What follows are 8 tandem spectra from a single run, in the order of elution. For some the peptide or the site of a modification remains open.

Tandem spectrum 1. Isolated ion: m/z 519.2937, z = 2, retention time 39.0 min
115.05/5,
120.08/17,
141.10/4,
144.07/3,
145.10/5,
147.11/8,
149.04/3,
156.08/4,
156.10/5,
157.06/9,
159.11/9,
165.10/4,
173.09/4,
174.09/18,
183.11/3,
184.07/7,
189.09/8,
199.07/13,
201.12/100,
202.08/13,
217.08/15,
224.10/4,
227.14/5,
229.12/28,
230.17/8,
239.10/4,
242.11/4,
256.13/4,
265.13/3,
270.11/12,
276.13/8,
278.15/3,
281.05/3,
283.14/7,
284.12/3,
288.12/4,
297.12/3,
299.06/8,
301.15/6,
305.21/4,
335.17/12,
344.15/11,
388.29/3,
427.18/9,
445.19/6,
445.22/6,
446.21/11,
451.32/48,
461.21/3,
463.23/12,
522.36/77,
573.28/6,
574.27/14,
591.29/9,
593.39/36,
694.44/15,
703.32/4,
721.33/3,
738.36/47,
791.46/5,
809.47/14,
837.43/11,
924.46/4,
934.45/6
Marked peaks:
* 451.32 = y1
* 522.36 = y2
* 593.39 = y3
* 694.44 = y4
* 809.47 = y5
* 229.12 = b2
* 344.15 = b3
* 445.19 = b4
* 791.46 = y5-H2O
* 427.18 = b4-H2O
* 201.12 = a2
* 145.10 = TA-CO internal
* 173.09 = TA internal
* 189.09 = DT-CO internal
* 199.07 = DT-H2O internal
* 217.08 = DT internal
* 270.11 = DTA-H2O internal
* 288.12 = DTA internal
* 305.21 = cleaved tag
Potential peptides:
- DIDTAAK(tmtpro), very strong, 98%
PTMs: a TMTpro tag on K7; Molecular formula: C38[13C]7H77N9[15N]2O16; Monoisotopic mass: 1036.5725 Da; Error: +0.3 ppm; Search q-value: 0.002; Measured neutral mass: 1036.573 Da

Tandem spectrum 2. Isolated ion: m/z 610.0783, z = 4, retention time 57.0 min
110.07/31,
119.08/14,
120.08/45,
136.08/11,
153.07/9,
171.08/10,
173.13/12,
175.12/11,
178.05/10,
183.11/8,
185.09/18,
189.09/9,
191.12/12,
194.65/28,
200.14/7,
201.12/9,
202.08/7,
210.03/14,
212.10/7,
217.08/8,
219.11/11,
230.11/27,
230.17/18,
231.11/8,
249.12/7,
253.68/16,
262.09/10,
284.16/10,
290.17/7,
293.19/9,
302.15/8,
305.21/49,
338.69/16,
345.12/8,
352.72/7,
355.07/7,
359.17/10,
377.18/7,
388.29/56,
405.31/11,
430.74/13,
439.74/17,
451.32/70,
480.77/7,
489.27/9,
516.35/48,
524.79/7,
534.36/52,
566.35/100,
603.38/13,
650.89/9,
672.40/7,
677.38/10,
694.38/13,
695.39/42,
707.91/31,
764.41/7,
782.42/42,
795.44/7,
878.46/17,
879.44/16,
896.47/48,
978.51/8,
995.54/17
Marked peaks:
* 451.32 = y1
* 566.35 = y2
* 695.39 = y3
* 782.42 = y4
* 534.36 = b2
* 694.38 = b3
* 795.44 = b4
* 677.38 = y3-H2O
* 764.41 = y4-H2O
* 516.35 = b2-H2O
* 338.69 = b3-H2O++
* 439.74 = b5-H2O++
* 489.27 = b6-H2O++
* 524.79 = b7-H2O++
* 405.31 = a1
* 173.13 = TV-CO internal
* 183.11 = TV-H2O internal
* 189.09 = SE-CO internal
* 191.12 = AF-CO internal
* 201.12 = TV internal
* 202.08 = NS internal
* 212.10 = TQ-H2O internal
* 217.08 = SE internal
* 219.11 = AF internal
* 230.11 = TQ internal
* 231.11 = FT-H2O internal
* 249.12 = FT internal
* 262.09 = TC(cam) internal
* 359.17 = FTQ-H2O internal
* 377.18 = FTQ internal
* 120.08 = Imm-F
* 305.21 = cleaved tag
Potential peptides:
- K(tmtpro)TC(cam)TTVAFTQVNSEDK(tmtpro), moderate, 75%
- (tmtpro)-KTC(cam)TTVAFTQVNSEDK(tmtpro), very weak, 25%
The peaks do not settle the modification site.
Measured neutral mass: 2436.284 Da

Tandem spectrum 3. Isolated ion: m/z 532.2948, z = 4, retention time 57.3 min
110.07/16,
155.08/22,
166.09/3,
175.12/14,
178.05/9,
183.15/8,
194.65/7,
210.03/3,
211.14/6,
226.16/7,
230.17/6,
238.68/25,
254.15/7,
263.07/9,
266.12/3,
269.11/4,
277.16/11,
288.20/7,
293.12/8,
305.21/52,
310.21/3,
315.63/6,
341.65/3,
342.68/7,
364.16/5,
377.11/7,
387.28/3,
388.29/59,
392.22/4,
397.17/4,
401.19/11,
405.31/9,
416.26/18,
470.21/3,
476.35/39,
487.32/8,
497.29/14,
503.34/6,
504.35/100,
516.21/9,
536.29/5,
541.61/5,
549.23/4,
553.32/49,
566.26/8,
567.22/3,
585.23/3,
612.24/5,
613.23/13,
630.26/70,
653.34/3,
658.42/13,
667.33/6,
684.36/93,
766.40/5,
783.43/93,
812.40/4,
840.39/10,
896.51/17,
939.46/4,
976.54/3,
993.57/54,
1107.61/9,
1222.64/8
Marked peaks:
* 175.12 = y1
* 288.20 = y2
* 416.26 = y3
* 553.32 = y4
* 277.16 = y4++
* 684.36 = y5
* 342.68 = y5++
* 783.43 = y6
* 392.22 = y6++
* 896.51 = y7
* 993.57 = y8
* 497.29 = y8++
* 1107.61 = y9
* 1222.64 = y10
* 541.61 = y14+++
* 504.35 = b2
* 658.42 = b4
* 536.29 = y4-NH3
* 667.33 = y5-NH3
* 766.40 = y6-NH3
* 487.32 = b2-NH3
* 405.31 = a1
* 476.35 = a2
* 155.08 = PG internal
* 183.15 = PL-CO internal
* 211.14 = PL internal
* 254.15 = PGV internal
* 263.07 = M(ox)D internal
* 266.12 = HQ internal
* 269.11 = MH internal
* 310.21 = PLV internal
* 377.11 = M(ox)DN internal
* 397.17 = MHQ internal
* 401.19 = PGVM(ox) internal
* 516.21 = PGVM(ox)D internal
* 630.26 = PGVM(ox)DN internal
* 110.07 = Imm-H
* 305.21 = cleaved tag
Potential peptides:
- (tmtpro)-KAPGVM(ox)DNPLVMHQLR, moderate, 70%
- K(tmtpro)APGVM(ox)DNPLVMHQLR, very weak, 30%
The peaks do not settle the modification site.
Measured neutral mass: 2125.150 Da

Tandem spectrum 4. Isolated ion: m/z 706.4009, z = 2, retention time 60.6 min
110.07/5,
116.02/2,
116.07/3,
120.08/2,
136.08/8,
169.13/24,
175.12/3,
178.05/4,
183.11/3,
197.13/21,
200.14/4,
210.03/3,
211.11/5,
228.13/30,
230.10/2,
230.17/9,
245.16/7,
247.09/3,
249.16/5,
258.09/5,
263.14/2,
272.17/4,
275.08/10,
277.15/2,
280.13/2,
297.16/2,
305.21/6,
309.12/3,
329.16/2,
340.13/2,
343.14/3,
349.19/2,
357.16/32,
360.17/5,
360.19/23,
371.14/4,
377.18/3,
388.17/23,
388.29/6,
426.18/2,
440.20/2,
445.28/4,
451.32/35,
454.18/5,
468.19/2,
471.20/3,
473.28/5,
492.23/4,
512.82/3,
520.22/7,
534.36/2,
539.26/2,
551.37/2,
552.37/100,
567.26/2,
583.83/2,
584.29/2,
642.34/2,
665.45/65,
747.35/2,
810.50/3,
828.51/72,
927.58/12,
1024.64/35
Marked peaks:
* 451.32 = y1
* 552.37 = y2
* 665.45 = y3
* 828.51 = y4
* 927.58 = y5
* 1024.64 = y6
* 512.82 = y6++
* 228.13 = b2
* 388.17 = b3
* 584.29 = b5
* 747.35 = b6
* 534.36 = y2-H2O
* 810.50 = y4-H2O
* 583.83 = y7-H2O++
* 211.11 = b2-NH3
* 371.14 = b3-NH3
* 468.19 = b4-NH3
* 567.26 = b5-NH3
* 200.14 = a2
* 360.17 = a3
* 169.13 = PV-CO internal
* 197.13 = PV internal
* 230.10 = C(cam)P-CO internal
* 247.09 = NC(cam)-CO internal
* 249.16 = YI-CO internal
* 258.09 = C(cam)P internal
* 263.14 = VY internal
* 275.08 = NC(cam) internal
* 277.15 = YI internal
* 357.16 = C(cam)PV internal
* 360.19 = PVY internal
* 471.20 = NC(cam)PV internal
* 473.28 = PVYI internal
* 520.22 = C(cam)PVY internal
* 136.08 = Imm-Y
* 305.21 = cleaved tag
Potential peptides:
- INC(cam)PVYITK(tmtpro), very strong, 99%
PTMs: carbamidomethylation on C3 and a TMTpro tag on K9; Molecular formula: C58[13C]7H107N13[15N]2O17S; Monoisotopic mass: 1410.7866 Da; Error: +0.5 ppm; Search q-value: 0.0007; Measured neutral mass: 1410.787 Da

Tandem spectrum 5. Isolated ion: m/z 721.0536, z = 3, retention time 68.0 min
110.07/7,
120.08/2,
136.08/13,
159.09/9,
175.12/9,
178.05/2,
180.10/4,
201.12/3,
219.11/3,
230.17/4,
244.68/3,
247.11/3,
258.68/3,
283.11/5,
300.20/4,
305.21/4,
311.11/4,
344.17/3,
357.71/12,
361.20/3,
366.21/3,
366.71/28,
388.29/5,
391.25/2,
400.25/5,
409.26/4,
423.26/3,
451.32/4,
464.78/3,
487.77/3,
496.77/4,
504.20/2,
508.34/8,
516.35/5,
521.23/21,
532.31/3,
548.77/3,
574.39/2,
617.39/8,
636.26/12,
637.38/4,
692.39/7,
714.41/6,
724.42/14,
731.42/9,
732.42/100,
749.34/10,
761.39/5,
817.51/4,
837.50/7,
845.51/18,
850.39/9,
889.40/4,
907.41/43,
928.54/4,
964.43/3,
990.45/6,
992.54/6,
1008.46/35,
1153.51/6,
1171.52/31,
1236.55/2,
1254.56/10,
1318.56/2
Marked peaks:
* 451.32 = y1
* 508.34 = y2
* 637.38 = y3
* 724.42 = y4
* 837.50 = y5
* 516.35 = b2-H2O
* 258.68 = b2-H2O++
* 159.09 = Imm-W
* 305.21 = cleaved tag
Potential peptides:
- TK(tmtpro)C(cam)DEWSIISEGK(tmtpro), strong, 85%
PTMs: a TMTpro tag on K2, carbamidomethylation on C3 and a TMTpro tag on K13; Molecular formula: C82[13C]14H155N19[15N]4O30S; Monoisotopic mass: 2160.1382 Da; Error: +0.4 ppm; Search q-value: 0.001; Measured neutral mass: 2160.139 Da

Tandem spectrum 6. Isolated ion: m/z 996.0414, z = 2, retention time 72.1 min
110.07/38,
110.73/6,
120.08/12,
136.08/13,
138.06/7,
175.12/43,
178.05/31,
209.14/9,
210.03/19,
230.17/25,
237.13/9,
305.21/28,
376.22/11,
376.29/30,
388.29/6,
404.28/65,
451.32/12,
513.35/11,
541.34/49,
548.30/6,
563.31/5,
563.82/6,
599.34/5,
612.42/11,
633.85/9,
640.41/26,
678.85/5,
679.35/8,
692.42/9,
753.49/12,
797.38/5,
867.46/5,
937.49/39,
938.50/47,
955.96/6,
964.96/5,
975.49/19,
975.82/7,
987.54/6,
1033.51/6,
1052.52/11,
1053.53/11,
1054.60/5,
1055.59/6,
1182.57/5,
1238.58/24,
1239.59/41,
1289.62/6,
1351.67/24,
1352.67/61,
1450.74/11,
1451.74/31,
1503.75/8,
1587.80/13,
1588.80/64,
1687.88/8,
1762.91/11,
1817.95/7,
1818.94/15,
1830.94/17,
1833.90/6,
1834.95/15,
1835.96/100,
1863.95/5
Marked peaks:
* 175.12 = y1
* 937.49 = y8
* 1052.52 = y9
* 1238.58 = y11
* 1351.67 = y12
* 1450.74 = y13
* 1587.80 = y14
* 404.28 = b1
* 541.34 = b2
* 640.41 = b3
* 753.49 = b4
* 563.31 = b8++
* 678.85 = b10++
* 376.29 = a1
* 513.35 = a2
* 612.42 = a3
* 987.54 = precursor-NH3++
* 209.14 = HV-CO internal
* 237.13 = HV internal
* 110.07 = Imm-H
* 136.08 = Imm-Y
* 305.21 = cleaved tag
* 563.82 = b8++ 13C
* 679.35 = b10++ 13C
* 1053.53 = y9 13C
Potential peptides:
- (tmtpro)-VHVIGEDAAC(cam)IAYIR, very strong, 99%
PTMs: a TMTpro tag on the N-terminus and carbamidomethylation on C10; Molecular formula: C82[13C]7H144N22[15N]2O25S; Monoisotopic mass: 1990.0631 Da; Error: +2.6 ppm; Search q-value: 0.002; Measured neutral mass: 1990.068 Da; Cleavage: one end was not made by the enzyme

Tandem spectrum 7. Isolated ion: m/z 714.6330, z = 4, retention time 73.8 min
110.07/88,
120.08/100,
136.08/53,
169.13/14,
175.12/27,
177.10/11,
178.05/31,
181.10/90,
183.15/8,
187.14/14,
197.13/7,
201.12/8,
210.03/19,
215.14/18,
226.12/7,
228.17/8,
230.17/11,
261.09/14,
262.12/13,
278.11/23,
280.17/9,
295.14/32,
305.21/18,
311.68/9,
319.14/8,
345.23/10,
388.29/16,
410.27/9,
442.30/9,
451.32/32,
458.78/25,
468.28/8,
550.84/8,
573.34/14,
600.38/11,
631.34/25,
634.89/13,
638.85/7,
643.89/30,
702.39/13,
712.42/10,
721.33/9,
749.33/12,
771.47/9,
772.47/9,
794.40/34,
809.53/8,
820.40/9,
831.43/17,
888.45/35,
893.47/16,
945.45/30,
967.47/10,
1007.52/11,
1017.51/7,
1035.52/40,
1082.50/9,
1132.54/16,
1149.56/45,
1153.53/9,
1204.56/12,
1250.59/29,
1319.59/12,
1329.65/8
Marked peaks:
* 175.12 = y1
* 345.23 = y3
* 749.33 = y6
* 945.45 = y8
* 1204.56 = y11
* 1319.59 = y12
* 458.78 = b5++
* 550.84 = b7++
* 600.38 = b8++
* 643.89 = b9++
* 712.42 = b10++
* 634.89 = b9-H2O++
* 110.07 = Imm-H
* 305.21 = cleaved tag
Potential peptides:
- (tmtpro)-NILRN(deam)ALVSHLDGTTPVC(cam)EDIGR, weak, 60%
- (tmtpro)-N(deam)ILRNALVSHLDGTTPVC(cam)EDIGR, very weak, 35%
The peaks do not settle the modification site.
Measured neutral mass: 2854.503 Da

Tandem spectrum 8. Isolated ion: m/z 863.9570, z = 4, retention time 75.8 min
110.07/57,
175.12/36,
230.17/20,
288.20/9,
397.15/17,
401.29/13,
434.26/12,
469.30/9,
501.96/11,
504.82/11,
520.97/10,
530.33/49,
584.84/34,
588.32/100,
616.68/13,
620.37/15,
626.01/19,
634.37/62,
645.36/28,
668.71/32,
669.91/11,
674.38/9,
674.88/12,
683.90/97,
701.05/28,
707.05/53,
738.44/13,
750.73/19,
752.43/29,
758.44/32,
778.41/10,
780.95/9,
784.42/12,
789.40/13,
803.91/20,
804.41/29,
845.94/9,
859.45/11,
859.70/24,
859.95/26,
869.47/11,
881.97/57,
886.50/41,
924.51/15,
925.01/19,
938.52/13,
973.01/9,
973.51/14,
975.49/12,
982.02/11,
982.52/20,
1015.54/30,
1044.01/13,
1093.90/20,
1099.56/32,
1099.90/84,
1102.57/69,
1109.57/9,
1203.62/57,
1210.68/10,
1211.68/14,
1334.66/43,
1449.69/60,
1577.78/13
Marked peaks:
* 175.12 = y1
* 288.20 = y2
* 401.29 = y3
* 530.33 = y4
* 645.36 = y5
* 758.44 = y6
* 886.50 = y7
* 1015.54 = y8
* 1102.57 = y9
* 1203.62 = y10
* 1334.66 = y11
* 1449.69 = y12
* 668.71 = b13+++
* 707.05 = b14+++
* 750.73 = b15+++
* 784.42 = b16+++
* 869.47 = y7-NH3
* 859.45 = precursor-H2O++++
* 859.70 = precursor-NH3++++
* 397.15 = HGSD internal
* 110.07 = Imm-H
* 859.95 = precursor-NH3++++ 13C
Potential peptides:
- EAK(tmtpro)AC(cam)VVHGSDLK(tmtpro)DMTSEQLDEILR, very strong, 99%
PTMs: a TMTpro tag on K3, carbamidomethylation on C5 and a TMTpro tag on K13; Molecular formula: C134[13C]14H248N36[15N]4O49S2; Monoisotopic mass: 3451.7936 Da; Error: +1.5 ppm; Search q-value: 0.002; Measured neutral mass: 3451.799 Da

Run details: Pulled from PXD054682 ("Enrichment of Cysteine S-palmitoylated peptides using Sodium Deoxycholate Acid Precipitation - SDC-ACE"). Species in the dataset: Acyrthosiphon pisum and Mus musculus. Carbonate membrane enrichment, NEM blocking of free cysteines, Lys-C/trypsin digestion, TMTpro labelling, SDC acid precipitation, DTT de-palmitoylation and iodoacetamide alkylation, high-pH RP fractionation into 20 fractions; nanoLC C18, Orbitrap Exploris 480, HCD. Conditions of this sample: material: tissue membrane protein fraction (pooled TMT mix of six tissues); tmt channels: kidney, heart, brain, liver, brown adipose tissue, white adipose tissue (2 replicates each), tissue mixture; extract: SDC-ACE enriched de-palmitoylated peptides; method: TMTpro labelling, high pH RP fractionation, Orbitrap Exploris 480, HCD; fraction: high pH fraction 04. Peptides were produced with trypsin as the protease. The technique used to fragment the peptides was HCD.